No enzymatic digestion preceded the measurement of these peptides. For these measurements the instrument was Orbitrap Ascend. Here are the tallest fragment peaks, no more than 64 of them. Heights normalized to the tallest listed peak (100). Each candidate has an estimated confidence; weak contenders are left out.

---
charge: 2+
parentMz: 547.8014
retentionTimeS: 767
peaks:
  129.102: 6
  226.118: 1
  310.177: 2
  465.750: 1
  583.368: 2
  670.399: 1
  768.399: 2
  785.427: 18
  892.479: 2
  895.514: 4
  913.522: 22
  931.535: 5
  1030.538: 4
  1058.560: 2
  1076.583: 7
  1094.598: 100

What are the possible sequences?
RKIANSDKY (0.99)

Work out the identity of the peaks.
310.177 is y2+; 583.368 is b5+; 670.399 is b6+; 785.427 is b7+; 913.522 is b8+; 768.399 is b7-NH3+; 895.514 is b8-H2O+; 1094.598 is precursor+

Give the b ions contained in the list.
b5, b6, b7 and b8.

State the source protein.
Lysine-specific demethylase 4A (KDM4A, O75164), residues 98 to 106.

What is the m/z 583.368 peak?
At m/z 583.368 the ion is b5+, which denotes the first 5 residues (RKIAN), charge 1+.